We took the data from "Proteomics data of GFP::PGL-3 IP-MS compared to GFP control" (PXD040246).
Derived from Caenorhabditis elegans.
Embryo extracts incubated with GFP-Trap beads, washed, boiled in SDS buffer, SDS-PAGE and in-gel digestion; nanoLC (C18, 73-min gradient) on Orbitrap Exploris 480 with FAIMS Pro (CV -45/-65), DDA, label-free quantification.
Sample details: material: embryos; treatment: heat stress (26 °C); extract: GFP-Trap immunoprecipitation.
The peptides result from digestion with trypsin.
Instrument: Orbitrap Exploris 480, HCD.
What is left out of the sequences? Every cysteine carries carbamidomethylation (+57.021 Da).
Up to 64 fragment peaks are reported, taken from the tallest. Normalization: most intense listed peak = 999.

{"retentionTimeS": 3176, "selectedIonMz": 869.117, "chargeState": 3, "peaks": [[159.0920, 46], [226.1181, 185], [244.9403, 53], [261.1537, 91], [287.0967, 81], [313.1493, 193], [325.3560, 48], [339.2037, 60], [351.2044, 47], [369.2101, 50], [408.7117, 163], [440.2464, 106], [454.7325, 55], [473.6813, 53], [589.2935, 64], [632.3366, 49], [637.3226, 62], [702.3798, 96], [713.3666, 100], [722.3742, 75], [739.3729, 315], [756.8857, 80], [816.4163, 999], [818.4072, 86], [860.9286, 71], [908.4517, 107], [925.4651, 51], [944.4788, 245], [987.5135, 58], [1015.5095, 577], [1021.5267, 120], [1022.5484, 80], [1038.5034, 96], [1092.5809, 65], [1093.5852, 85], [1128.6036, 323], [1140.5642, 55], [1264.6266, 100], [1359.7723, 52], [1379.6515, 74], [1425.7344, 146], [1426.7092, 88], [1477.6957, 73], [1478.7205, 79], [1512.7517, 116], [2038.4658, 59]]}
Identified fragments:
  632.3366 y5
  816.4163 y7 +PS
  408.7117 y7++
  944.4788 y8 +Q
  1015.5095 y9 +A
  1128.6036 y10 +I
  339.2037 b4
  440.2464 b5 +T
  722.3742 b8 +PAN
  908.4517 b9 +W
  1021.5267 b10 +I
  1092.5809 b11 +A
  1264.6266 b13 +GD
  226.1181 QP internal
  287.0967 GDN internal
  313.1493 QPS internal
  369.2101 PVAT internal
  159.0920 imm(W)
  1093.5852 b11 iso1
Candidate sequences: {"APVATPANWIAGDNVIAQPSLSQER": 0.99}
PTMs: none
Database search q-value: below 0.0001
Protein's organism: Caenorhabditis elegans
Observed mass: 2604.329 Da